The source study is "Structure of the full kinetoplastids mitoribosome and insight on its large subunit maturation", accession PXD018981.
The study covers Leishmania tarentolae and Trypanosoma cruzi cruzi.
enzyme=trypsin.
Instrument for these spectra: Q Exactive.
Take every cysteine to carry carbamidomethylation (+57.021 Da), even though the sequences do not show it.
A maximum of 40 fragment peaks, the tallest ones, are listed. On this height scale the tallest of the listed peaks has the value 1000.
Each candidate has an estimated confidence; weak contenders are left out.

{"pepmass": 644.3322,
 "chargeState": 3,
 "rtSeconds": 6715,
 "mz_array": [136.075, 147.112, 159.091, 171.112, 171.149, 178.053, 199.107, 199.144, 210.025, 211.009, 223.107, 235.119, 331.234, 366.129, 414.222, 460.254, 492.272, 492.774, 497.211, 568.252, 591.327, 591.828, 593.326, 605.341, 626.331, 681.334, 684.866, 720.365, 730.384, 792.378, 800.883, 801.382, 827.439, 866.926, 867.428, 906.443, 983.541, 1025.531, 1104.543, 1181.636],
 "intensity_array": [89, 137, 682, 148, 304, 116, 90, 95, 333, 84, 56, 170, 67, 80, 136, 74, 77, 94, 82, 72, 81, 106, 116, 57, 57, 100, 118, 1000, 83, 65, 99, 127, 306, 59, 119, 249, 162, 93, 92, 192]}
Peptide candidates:
1. RVVSYDWPTPHFDALK 0.99
Mods: none
Chemical formula: C91H131N23O24
Theoretical neutral mass: 1929.9737 Da
Share of listed intensity explained: 71%
Backbone bonds with an ion: 8 of 15
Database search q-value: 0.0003
Residues whose order the peaks leave open: R1-Y5, P8-T9, F12-D13, A14-L15
Identified fragments: 720.365 -> b6 | 159.091 -> imm(W) | 827.439 -> y7 | 171.149 -> VV-CO internal | 906.443 -> b7 | 235.119 -> PH internal | 171.112 -> PT-CO internal | 147.112 -> y1 | 414.222 -> y7(2+) | 801.382 -> b13(2+)+i | 593.326 -> y5 | 681.334 -> PHFDAL internal | 800.883 -> b13(2+) | 199.144 -> VV internal | 1025.531 -> y9 | 1104.543 -> b9 | 199.107 -> PT internal | 136.075 -> imm(Y) | 730.384 -> y6 | 497.211 -> PHFD internal | 366.129 -> SYD internal | 568.252 -> PHFDA internal | 331.234 -> y3 | 605.341 -> b5